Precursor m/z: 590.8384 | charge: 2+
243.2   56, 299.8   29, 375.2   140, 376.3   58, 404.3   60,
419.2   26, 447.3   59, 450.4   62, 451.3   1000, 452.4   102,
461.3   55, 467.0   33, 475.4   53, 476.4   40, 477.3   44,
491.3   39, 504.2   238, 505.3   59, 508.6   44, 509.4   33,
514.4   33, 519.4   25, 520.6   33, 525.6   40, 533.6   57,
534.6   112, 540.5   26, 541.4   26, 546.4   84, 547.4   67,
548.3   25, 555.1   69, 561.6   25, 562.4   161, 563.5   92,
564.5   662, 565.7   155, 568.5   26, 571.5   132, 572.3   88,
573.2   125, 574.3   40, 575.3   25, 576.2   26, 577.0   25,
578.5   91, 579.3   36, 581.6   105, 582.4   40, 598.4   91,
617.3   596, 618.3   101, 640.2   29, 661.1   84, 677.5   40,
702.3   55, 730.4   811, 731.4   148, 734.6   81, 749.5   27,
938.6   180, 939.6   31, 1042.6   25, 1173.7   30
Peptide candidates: {"[+304.2071]-AQILEM[+15.9949]R": 0.40, "[+304.2071]-AQLLEM[+15.9949]R": 0.40, "something unlisted": 0.20}
Precursor neutral mass: 1179.662 Da
Fragment matches, assuming the first:
- y3, 451.3
- y4, 564.5
- b2, 504.2
- b3, 617.3
- b4, 730.4
- p-H2O++, 581.6
- y3 isotope, 452.4
- b2 isotope, 505.3
- b3 isotope, 618.3
- b4 isotope, 731.4

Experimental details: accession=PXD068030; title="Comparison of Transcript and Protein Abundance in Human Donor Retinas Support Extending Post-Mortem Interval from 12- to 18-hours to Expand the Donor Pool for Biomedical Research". Source organism: Homo sapiens. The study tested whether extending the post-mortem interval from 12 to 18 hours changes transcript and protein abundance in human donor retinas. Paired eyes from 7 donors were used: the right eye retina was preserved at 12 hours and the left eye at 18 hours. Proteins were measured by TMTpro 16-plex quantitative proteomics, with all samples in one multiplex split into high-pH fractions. The sample: material: retina (macular punch inferior to fovea); mixed in multiplex: post-mortem interval 12 h and 18 h, 7 donors; fraction: high pH fraction 30% acetonitrile. Proteins were subjected to digestion with trypsin. Spectra were recorded on Orbitrap Eclipse using CID fragmentation. Fragments were measured at unit resolution, so match them within 0.5 m/z.